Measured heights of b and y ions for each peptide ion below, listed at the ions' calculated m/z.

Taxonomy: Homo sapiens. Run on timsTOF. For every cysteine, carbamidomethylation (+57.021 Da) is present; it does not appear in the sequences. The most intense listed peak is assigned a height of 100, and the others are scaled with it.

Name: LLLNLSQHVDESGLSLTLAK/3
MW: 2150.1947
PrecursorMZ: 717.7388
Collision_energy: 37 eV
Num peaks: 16
331.234 62 y3
432.282 70 y4
445.271 61 y9^2+
454.302 39 b4
545.366 93 y5
632.398 25 y6
685.370 62 y13^2+
782.477 66 b7
792.915 52 y15^2+
802.503 27 y8
849.457 21 y16^2+
889.535 24 y9
906.479 83 y17^2+
963.021 100 y18^2+
1018.578 71 y10
1369.732 60 y13

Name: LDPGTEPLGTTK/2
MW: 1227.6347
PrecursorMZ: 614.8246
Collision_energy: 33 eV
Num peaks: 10
326.171 41 b3
406.230 48 y4
519.314 25 y5
616.366 100 y6
710.336 35 b7
745.409 42 y7
846.457 30 y8
880.441 15 b9
903.478 82 y9
1000.531 91 y10

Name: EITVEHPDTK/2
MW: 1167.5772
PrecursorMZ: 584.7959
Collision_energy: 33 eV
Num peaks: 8
460.240 67 y4
597.299 96 y5
709.352 100 b6
726.342 61 y6
806.404 42 b7
825.410 53 y7
921.431 73 b8
926.458 27 y8

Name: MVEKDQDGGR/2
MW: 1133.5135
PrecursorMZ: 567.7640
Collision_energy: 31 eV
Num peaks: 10
231.116 53 b2
404.189 58 y4
488.254 38 b4
532.247 49 y5
603.281 24 b5
647.274 100 y6
775.369 70 y7
846.366 49 b7
904.412 63 y8
1003.480 52 y9

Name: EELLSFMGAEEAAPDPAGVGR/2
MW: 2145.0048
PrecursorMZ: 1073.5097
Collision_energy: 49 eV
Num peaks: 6
556.320 71 y6
572.293 100 b5
768.400 85 y8
1107.503 20 b10
1296.618 67 y14
1378.620 48 b13

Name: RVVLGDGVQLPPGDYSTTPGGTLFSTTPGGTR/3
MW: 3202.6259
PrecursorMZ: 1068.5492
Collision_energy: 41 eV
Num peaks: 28
355.245 40 b3
487.262 100 y5
519.309 62 b10^2+
588.310 38 y6
640.378 36 b6
674.846 85 y14^2+
689.358 47 y7
702.386 63 b14^2+
725.370 43 y15^2+
775.894 31 y16^2+
776.390 51 y8
796.468 28 b8
819.410 53 y17^2+
827.433 58 b16^2+
877.957 48 b17^2+
923.458 18 y9
924.526 9 b9
928.481 74 b18^2+
1036.542 56 y10
1037.610 53 b10
1084.019 57 y22^2+
1084.553 8 b22^2+
1141.095 39 b23^2+
1251.633 32 y13
1348.686 28 y14
1359.193 30 b27^2+
1403.764 42 b14
1550.781 24 y16

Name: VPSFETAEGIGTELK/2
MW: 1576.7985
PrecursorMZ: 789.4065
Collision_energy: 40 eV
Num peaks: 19
260.197 55 y2
389.239 23 y3
490.287 100 y4
547.309 58 y5
560.271 17 b5
660.393 44 y6
661.319 71 b6
717.414 93 y7
732.356 32 b7
846.457 54 y8
861.399 33 b8
917.494 29 y9
918.420 63 b9
1018.542 16 y10
1031.504 30 b10
1147.584 27 y11
1294.652 50 y12
1318.616 30 b13
1381.685 16 y13

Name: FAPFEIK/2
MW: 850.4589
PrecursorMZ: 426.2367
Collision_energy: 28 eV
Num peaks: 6
260.197 75 y2
316.166 20 b3
389.239 63 y3
536.308 61 y4
633.361 100 y5
704.398 39 y6

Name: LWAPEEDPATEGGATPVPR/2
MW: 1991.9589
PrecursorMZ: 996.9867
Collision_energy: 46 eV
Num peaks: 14
272.172 41 y2
300.171 83 b2
468.293 21 y4
569.341 52 y5
597.303 20 b5
640.378 53 y6
754.421 55 y8
841.373 91 b7
883.463 100 y9
984.511 54 y10
1152.601 20 y12
1267.628 43 y13
1396.670 41 y14
1622.766 22 y16

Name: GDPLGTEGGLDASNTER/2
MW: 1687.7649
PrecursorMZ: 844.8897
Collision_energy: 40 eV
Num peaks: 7
440.214 40 b5
670.304 97 b7
1019.475 80 y10
1083.495 64 b12
1148.518 100 y11
1284.570 80 b14
1306.587 60 y13

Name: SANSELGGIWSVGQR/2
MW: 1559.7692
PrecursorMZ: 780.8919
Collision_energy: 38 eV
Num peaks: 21
273.119 20 b3
303.178 12 y2
360.151 9 b4
360.199 30 y3
459.267 22 y4
489.194 28 b5
546.299 83 y5
602.278 34 b6
659.299 15 b7
716.321 26 b8
732.379 62 y6
829.405 23 b9
845.463 34 y7
902.484 50 y8
959.506 100 y9
1015.484 31 b10
1072.590 18 y10
1102.516 10 b11
1201.585 8 b12
1201.632 11 y11
1288.664 8 y12

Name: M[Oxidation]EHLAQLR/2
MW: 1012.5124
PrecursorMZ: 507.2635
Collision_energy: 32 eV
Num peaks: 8
288.203 31 y2
414.144 45 b3
416.262 51 y3
487.299 100 y4
600.383 75 y5
726.324 34 b6
737.442 32 y6
866.484 29 y7

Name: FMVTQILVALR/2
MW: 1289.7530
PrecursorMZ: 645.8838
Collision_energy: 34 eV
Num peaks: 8
279.116 100 b2
359.240 79 y3
378.185 81 b3
458.309 52 y4
571.393 48 y5
812.535 72 y7
913.583 56 y8
1012.651 53 y9

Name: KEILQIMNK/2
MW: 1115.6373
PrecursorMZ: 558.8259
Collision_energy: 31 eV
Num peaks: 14
258.145 32 b2
261.156 44 y2
371.229 21 b3
392.196 36 y3
484.313 28 b4
505.280 42 y4
612.372 40 b5
633.339 100 y5
725.456 26 b6
746.423 58 y6
856.496 69 b7
859.507 48 y7
970.539 25 b8
988.550 90 y8